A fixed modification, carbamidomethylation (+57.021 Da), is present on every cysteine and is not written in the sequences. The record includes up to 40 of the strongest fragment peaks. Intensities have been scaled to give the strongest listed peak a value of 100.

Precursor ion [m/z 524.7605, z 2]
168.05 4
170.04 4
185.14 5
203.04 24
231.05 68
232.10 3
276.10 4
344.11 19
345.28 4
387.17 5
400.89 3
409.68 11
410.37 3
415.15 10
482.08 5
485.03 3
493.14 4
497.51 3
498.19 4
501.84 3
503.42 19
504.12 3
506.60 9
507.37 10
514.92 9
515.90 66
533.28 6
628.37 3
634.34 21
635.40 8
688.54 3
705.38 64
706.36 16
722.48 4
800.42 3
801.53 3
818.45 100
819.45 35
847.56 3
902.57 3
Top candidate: TEIATQEEK, probability 99%
Mods: none
Formula: C43H73N11O19
Mass error: -1.9 ppm
Protein: Enoyl-CoA hydratase/isomerase domain-containing protein (Tb11.01.1910, Q383R4)
Location: 1103-1111
Precursor neutral mass: 1047.506 Da
Fragment annotation: 818.45 y(7) | 231.05 b(2) | 515.90 parent-H2O²⁺ | 705.38 y(6) | 819.45 y(7) 13C | 203.04 a(2) | 634.34 y(5) | 344.11 b(3) | 706.36 y(6) 13C | 409.68 y(7)²⁺ | 415.15 b(4) | 635.40 y(5) 13C | 533.28 y(4) | 498.19 b(5)-H2O | 276.10 y(2) | 800.42 y(7)-H2O

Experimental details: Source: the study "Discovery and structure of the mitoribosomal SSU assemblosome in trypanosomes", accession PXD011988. The sample was obtained from Trypanosoma brucei brucei TREU927. The sample: strain: TREU927; material: affinity-purified mitoribosomal small subunit assembly intermediate. The sample was digested using trypsin. MS instrument: LTQ Orbitrap Elite. Fragments were measured at unit resolution, so match them within 0.5 m/z.